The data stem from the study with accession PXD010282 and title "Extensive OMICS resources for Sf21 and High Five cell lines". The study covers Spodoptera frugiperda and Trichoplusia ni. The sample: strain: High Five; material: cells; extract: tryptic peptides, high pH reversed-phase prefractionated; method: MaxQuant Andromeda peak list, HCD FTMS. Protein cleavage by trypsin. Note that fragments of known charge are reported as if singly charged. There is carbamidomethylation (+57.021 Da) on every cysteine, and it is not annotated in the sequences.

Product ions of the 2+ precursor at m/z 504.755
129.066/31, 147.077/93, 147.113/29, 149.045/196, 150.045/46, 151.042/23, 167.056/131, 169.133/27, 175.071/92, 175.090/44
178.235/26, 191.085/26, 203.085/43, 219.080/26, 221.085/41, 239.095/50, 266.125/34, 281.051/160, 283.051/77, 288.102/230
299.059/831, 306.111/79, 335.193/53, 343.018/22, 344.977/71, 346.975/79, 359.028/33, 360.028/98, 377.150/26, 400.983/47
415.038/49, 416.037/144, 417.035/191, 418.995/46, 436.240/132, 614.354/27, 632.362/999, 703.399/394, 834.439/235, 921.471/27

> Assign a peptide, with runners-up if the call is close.
SSMAPVTSTK
Posterior probability: 99%
Could also be: none

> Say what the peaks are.
147.077	a2+
147.113	y1+
175.071	b2+
175.090	MA-CO internal
191.085	SM-CO internal
203.085	MA internal
219.080	SM internal
288.102	b3-H2O+
306.111	b3+
335.193	y3+
377.150	b4+
436.240	y4+
614.354	y6-H2O+
632.362	y6+
703.399	y7+
834.439	y8+
921.471	y9+

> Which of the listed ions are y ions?
y1, y3, y4, y6, y7, y8 and y9.